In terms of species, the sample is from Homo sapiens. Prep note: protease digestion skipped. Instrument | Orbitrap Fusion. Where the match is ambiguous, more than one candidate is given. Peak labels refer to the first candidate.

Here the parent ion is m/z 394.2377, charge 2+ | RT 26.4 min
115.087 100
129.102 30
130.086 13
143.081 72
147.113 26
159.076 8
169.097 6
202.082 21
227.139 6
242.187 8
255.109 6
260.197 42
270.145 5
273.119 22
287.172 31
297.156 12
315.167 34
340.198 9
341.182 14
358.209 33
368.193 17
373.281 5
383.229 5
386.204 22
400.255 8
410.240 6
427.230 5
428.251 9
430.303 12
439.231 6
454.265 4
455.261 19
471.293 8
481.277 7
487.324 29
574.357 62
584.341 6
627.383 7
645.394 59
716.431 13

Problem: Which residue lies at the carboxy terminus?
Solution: Lysine [K].

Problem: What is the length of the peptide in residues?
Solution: 9 residues in total.

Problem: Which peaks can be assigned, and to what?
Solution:
ion	m/z
y1	147.113
y2	260.197
y3	373.281
y4	430.303
y5	487.324
y6	574.357
y7	645.394
y8	716.431
b2	143.081
y1-H2O	129.102
y1-NH3	130.086
y2-H2O	242.187
y7-H2O	627.383
a2	115.087
internal AS	159.076
internal SGG	202.082
internal ASGG	273.119
internal SGGL	315.167

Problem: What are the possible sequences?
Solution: AAASGGLLK, 99%

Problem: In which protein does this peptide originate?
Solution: Deubiquitinating protein VCPIP1 (VCPIP1, Q96JH7), residues 30 to 38.